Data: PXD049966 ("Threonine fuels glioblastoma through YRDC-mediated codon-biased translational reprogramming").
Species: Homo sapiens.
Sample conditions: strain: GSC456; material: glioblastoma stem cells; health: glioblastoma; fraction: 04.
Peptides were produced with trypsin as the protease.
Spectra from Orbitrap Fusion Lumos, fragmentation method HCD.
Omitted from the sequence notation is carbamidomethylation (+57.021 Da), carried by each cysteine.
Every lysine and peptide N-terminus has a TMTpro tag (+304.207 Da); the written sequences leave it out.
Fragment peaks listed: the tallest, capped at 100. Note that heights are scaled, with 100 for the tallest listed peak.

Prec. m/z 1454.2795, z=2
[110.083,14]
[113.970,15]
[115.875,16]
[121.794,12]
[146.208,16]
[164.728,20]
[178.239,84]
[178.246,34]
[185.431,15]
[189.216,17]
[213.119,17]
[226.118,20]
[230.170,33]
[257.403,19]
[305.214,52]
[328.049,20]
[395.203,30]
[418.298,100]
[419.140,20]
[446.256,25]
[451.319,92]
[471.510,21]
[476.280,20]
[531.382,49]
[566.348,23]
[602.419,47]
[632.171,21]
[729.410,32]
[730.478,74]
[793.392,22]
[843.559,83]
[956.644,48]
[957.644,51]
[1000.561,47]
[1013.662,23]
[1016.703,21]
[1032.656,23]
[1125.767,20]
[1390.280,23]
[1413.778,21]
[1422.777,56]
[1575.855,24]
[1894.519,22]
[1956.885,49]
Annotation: y1 +K at 451.319, y2 +D at 566.348, y3 +Y at 729.410, y6 +GTL at 1000.561, b1 +L at 418.298, b2 +L at 531.382, b3 +A at 602.419, b4 +Q at 730.478, b5 +L at 843.559, b6 +L at 956.644, b7 +G at 1013.662, whole tag at 305.214, b6+i at 957.644
Likeliest peptide: LLAQLLGTSEEDSM(+15.99)VGTLYDK, confident, 99%
Calculated mass: 2906.5444 Da
Error: +0.0 ppm
Matched intensity: 48%
Bonds covered: 11 of 20
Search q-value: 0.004
Protein match: MYG1 exonuclease (MYG1, Q9HB07)
Residues: 143-163
Taxon: Homo sapiens
Precursor neutral mass: 2906.544 Da